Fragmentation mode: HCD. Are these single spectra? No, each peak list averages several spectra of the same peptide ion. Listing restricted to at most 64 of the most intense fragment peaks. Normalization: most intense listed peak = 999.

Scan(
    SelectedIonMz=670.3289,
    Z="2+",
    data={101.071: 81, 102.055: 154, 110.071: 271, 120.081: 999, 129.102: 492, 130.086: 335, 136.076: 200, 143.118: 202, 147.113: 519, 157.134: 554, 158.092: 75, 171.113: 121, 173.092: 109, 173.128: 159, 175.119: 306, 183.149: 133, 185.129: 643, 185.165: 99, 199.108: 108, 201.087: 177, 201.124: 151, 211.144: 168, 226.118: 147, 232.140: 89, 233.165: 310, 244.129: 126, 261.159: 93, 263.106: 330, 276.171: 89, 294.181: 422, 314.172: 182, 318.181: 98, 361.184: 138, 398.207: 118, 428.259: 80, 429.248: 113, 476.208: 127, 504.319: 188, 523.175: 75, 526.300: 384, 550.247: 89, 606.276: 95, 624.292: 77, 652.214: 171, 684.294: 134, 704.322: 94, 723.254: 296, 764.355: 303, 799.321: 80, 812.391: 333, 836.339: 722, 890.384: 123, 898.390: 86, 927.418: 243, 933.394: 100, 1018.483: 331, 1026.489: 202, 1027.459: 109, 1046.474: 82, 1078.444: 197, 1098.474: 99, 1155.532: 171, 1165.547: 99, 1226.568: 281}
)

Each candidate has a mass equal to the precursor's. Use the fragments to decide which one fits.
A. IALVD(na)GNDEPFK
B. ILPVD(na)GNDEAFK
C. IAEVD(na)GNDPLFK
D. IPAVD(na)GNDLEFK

Answer: C
b and y ions with a match: 6 for A, 4 for B, 13 for C and 5 for D.

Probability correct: 99%
Assignments:
- 120.08: imm. F
- 836.34: b8
- 185.13: b2
- 157.13: a2
- 147.11: y1
- 129.10: y1-H2O
- 294.18: y2
- 130.09: y1-NH3
- 1018.48: a10
- 233.17: internal LF-CO
- 1226.57: y11
- 927.42: y8
- 1026.49: y9
- 504.32: y4
- 314.17: b3
- 201.09: internal AE
- 1155.53: y10
- 211.14: internal PL
- 102.06: imm. E
- 183.15: internal PL-CO
- 173.09: internal AE-CO
- 933.39: b9
- 261.16: internal LF
- 276.17: y2-H2O
- 550.25: b5
- 1046.47: b10